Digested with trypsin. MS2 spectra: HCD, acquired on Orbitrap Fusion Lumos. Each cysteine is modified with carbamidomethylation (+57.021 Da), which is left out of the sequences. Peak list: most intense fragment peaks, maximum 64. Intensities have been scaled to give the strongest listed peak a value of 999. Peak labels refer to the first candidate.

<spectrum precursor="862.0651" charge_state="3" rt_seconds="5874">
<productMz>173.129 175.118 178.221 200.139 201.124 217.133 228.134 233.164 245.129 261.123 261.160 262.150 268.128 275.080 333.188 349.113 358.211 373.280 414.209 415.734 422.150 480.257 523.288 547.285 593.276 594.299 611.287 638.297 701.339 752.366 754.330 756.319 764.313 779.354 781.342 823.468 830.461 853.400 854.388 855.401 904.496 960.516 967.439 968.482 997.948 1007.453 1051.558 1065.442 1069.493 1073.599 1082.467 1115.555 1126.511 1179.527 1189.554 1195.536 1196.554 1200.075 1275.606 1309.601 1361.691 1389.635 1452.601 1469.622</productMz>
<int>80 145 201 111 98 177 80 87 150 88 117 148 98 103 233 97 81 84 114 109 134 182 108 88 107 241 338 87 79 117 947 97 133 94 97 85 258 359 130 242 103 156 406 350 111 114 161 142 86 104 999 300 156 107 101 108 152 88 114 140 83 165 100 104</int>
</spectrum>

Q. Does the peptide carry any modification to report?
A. Yes, the peptide is modified: oxidation on M5 and deamidation on N13.

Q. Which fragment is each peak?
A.
y1 175.118
internal NI-CO 200.139
internal NI 228.134
internal FL-CO 233.164
y2-NH3 245.129
internal FL 261.160
y2 262.150
internal CN 275.080
y3 333.188
internal PFL 358.211
internal FCN 422.150
y4 480.257
b5-CH4SO 547.285
b5-H2O 593.276
y5 594.299
b5 611.287
b10++ 638.297
y6 754.330
internal PFLFCN 779.354
y7 853.400
b7 855.401
b8-CH4SO 904.496
y8 967.439
b8 968.482
b9-CH4SO 1051.558
y9-NH3 1065.442
y9 1082.467
b9 1115.555
b18++ 1126.511
y10 1195.536
b10 1275.606
y11 1309.601
b11 1389.635
y12-NH3 1452.601
y12 1469.622

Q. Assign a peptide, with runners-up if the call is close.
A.
* KFSTM[+15.9949]PFLFCNIN[+0.9840]NVCNFASR: fairly high, 95%